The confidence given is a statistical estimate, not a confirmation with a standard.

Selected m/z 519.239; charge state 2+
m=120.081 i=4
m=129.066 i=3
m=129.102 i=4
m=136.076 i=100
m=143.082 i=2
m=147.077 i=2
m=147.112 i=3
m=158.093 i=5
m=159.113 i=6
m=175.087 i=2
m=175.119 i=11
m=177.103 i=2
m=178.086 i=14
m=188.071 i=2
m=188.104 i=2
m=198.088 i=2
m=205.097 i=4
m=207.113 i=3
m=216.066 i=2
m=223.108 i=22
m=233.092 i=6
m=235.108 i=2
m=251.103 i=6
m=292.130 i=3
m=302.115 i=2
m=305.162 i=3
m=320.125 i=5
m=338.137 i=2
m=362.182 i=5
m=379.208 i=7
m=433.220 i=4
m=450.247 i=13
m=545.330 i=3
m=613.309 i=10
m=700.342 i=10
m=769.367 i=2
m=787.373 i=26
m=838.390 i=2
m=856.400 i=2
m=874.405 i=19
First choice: YSSSYAGFR
Reliability: 99%
Also possible: none
Molecular formula: C47H64N12O15; Theoretical neutral mass: 1036.4614 Da; Intensity explained: 86%; Bond coverage: 7 of 8; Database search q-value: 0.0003; Protein match: TPR domain protein (TDE_2078, Q73KY9); Residues: 110-118; Organism: Treponema denticola; Measured neutral mass: 1036.463 Da
Fragment ions: 136.076 [Y immonium] | 787.373 [y7] | 223.108 [a2] | 874.405 [y8] | 450.247 [y4] | 175.119 [y1] | 700.342 [y6] | 613.309 [y5] | 379.208 [y3] | 251.103 [b2] | 233.092 [b2-H2O] | 320.125 [b3-H2O] | 362.182 [y3-NH3] | 158.093 [y1-NH3] | 433.220 [y4-NH3] | 120.081 [F immonium] | 205.097 [int. GF] | 207.113 [int. YA-CO] | 305.162 [y2-NH3] | 129.066 [int. AG] | 292.130 [int. YAG] | 856.400 [y8-H2O] | 177.103 [int. GF-CO] | 769.367 [y7-H2O] | 235.108 [int. YA] | 338.137 [b3]

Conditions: The sample comes from Treponema denticola ATCC 35405. The protease used was trypsin. Instrument and fragmentation method: Q Exactive, HCD.